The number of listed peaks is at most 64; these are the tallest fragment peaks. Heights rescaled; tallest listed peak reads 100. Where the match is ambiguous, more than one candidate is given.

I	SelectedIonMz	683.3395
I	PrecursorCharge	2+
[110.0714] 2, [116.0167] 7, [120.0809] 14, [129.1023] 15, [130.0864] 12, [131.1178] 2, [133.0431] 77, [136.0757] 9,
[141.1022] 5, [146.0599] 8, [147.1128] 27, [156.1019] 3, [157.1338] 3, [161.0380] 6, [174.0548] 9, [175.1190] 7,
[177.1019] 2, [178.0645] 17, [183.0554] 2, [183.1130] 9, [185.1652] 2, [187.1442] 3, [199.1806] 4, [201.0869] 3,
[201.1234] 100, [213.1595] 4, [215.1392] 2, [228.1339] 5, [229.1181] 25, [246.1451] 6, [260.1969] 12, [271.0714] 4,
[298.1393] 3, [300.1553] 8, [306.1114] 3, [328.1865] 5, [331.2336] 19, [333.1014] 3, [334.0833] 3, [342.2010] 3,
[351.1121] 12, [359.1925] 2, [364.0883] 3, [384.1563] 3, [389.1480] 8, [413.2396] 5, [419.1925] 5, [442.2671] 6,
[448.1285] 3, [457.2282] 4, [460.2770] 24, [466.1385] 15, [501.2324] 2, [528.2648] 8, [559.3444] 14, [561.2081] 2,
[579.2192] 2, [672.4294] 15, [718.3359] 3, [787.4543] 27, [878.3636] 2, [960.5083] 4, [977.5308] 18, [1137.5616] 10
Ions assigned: 147.1128: y1 +K; 260.1969: y2 +L; 331.2336: y3 +A; 460.2770: y4 +E; 559.3444: y5 +V; 672.4294: y6 +L; 787.4543: y7 +D; 977.5308: y8 +W[Trp->Kynurenin]; 1137.5616: y9 +C[Carbamidomethyl]; 229.1181: b2 +DL; 389.1480: b3 +C[Carbamidomethyl]; 579.2192: b4 +W[Trp->Kynurenin]; 129.1023: y1-H2O; 130.0864: y1-NH3; 442.2671: y4-H2O; 960.5083: y8-NH3; 561.2081: b4-H2O; 201.1234: a2; 185.1652: int(LV-CO); 201.0869: int(EA); 213.1595: int(LV); 300.1553: int(VEA); 328.1865: int(DLV); 342.2010: int(LVE); 351.1121: int(C[Carbamidomethyl]W[Trp->Kynurenin]); 413.2396: int(LVEA); 419.1925: int(W[Trp->Kynurenin]DL); 457.2282: int(DLVE); 466.1385: int(C[Carbamidomethyl]W[Trp->Kynurenin]D); 133.0431: immonium C(cam)
Peptide candidates:
* DLC[Carbamidomethyl]W[Trp->Kynurenin]DLVEALK: fairly confident
Chemical formula: C60H96N14O20S
Calculated monoisotopic mass: 1364.6646 Da
Explained intensity: 74%
Bond coverage: 9 of 10
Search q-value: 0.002
Neutral mass: 1364.664 Da
Residues the ladder does not order: D1-L2

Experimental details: Organisms in this study: Spodoptera frugiperda and Trichoplusia ni. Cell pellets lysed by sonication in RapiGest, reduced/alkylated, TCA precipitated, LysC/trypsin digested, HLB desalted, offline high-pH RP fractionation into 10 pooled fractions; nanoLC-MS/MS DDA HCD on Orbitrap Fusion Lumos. Experimental condition: strain: Sf21; material: cells; extract: tryptic peptides, high pH reversed-phase prefractionated; method: MaxQuant Andromeda peak list, HCD FTMS. The digest was prepared with trypsin. The software merged each recognised isotope cluster into one peak at charge 1.